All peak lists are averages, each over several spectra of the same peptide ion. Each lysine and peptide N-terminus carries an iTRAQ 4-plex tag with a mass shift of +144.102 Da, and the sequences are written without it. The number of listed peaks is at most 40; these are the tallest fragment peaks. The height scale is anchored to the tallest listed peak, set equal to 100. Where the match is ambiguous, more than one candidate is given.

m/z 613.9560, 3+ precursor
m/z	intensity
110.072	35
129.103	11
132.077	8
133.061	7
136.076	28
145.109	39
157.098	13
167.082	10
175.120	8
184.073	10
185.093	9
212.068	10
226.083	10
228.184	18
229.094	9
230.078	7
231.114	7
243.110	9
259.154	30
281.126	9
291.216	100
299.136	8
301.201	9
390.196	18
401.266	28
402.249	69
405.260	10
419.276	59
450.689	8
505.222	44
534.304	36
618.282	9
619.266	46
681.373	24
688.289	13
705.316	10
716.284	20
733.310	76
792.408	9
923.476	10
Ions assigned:
| m/z | ion |
|---|---|
| 291.216 | y(1) +K |
| 419.276 | y(2) +Q |
| 534.304 | y(3) +D |
| 681.373 | y(4) +F |
| 923.476 | y(6) +NQ |
| 259.154 | b(1) +N |
| 390.196 | b(2) +M |
| 505.222 | b(3) +D |
| 619.266 | b(4) +N |
| 733.310 | b(5) +N |
| 401.266 | y(2)-H2O |
| 402.249 | y(2)-NH3 |
| 792.408 | y(5)-NH3 |
| 716.284 | b(5)-NH3 |
| 705.316 | a(5) |
| 157.098 | int(PS-CO) |
| 167.082 | int(PS-H2O) |
| 185.093 | int(PS) |
| 229.094 | int(NN) |
| 230.078 | int(DN) |
| 243.110 | int(NQ) |
| 281.126 | int(NPS-H2O) |
| 299.136 | int(NPS) |
| 145.109 | whole tag |
Proposed peptide: NMDNNPSNQFDQK (99%)
Mods: only the fixed ones
Molecular formula: C70[13C]6H118N22[15N]2O27S
Intensity explained: 78%
Cleavages seen: 10 of 12
Order taken from the database: P6-S7, N8-Q9

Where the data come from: Source species: Plasmodium falciparum. Spectra were acquired by HCD fragmentation.